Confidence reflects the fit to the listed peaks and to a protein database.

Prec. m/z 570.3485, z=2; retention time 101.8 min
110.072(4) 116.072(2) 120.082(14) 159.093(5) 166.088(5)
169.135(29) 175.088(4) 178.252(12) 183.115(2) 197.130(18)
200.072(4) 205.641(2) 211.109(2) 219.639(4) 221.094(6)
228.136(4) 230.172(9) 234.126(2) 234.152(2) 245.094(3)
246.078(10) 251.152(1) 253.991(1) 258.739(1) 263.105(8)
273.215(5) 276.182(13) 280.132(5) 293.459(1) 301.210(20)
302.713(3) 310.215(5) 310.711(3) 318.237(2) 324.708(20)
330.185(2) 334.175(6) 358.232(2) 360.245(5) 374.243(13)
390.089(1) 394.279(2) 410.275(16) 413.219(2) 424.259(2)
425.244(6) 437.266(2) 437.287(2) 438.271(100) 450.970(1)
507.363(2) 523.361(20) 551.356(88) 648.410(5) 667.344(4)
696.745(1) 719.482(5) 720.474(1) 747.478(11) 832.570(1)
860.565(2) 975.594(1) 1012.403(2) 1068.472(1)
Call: [TMT6plex]-AHIPVLNF
Estimated probability: 0.99
Chemical formula: C52[13C]4H87N12[15N]O12; Error: +10.8 ppm; Backbone bonds with an ion: 7 of 7; From protein: UDP-N-acetylmuramate--L-alanine ligase (murC, Q24ZG1); Position in protein: 48-55; Species: Desulfitobacterium hafniense; Observed mass: 1138.682 Da; Termini: one end was not made by the enzyme
Fragment ions: [(110.072, "imm H"), (120.082, "imm F"), (166.088, "y(1)"), (169.135, "int. PV-28"), (197.130, "int. PV"), (228.136, "int. LN"), (230.172, "cleaved tag"), (251.152, "int. HI"), (263.105, "y(2)-17"), (273.215, "a(1)"), (280.132, "y(2)"), (301.210, "b(1)"), (310.215, "int. IPV"), (324.708, "b(4)^2"), (374.243, "b(5)^2"), (410.275, "a(2)"), (424.259, "int. PVLN"), (438.271, "b(2)"), (523.361, "a(3)"), (551.356, "b(3)"), (648.410, "b(4)"), (719.482, "a(5)"), (747.478, "b(5)"), (832.570, "a(6)"), (860.565, "b(6)")]

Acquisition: In terms of species, the sample is from Desulfitobacterium hafniense DCB-2. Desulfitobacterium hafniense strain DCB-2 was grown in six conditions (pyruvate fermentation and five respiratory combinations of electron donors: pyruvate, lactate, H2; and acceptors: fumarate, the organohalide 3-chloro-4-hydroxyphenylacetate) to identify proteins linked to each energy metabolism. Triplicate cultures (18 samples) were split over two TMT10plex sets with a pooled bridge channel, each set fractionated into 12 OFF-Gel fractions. The sample: strain: DCB-2; material: cells; extract: OFF-Gel peptide fraction; fraction: 09. The proteins had been digested by trypsin. MS/MS on Orbitrap Fusion Lumos, fragmentation by HCD.